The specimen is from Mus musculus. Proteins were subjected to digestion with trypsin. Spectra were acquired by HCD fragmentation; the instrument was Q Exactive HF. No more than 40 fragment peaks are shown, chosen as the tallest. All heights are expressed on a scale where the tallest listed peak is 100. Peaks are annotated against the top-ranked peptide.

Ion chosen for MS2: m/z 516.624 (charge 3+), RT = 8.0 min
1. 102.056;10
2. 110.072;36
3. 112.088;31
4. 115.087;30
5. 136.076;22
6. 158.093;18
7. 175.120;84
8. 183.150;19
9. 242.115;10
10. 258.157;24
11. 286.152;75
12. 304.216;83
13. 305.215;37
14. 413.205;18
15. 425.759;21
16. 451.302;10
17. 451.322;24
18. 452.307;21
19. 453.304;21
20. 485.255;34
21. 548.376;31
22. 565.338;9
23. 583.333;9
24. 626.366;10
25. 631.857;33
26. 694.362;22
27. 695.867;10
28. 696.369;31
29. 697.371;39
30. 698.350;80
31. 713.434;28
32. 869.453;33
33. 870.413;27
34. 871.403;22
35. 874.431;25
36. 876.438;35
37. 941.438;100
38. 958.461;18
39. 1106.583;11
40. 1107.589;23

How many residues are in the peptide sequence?
Residues: 10.

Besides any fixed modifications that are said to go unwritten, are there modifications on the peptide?
Yes, acetylation on the N-terminus and a TMTpro tag on K9.

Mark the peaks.
y1 175.120, y2(2+) 304.216, y4(2+) 425.759, y7(2+) 583.333, y8(2+) 631.857, b2 286.152, b6 698.350, b8 941.438, y1-NH3 158.093, a1 102.056, a2 258.157, int PLSD 413.205, immonium R-NH3 112.088, intact tag 305.215

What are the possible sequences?
(+42.01)-SRPLSDQDK(+304.21)R (very strong, 99%)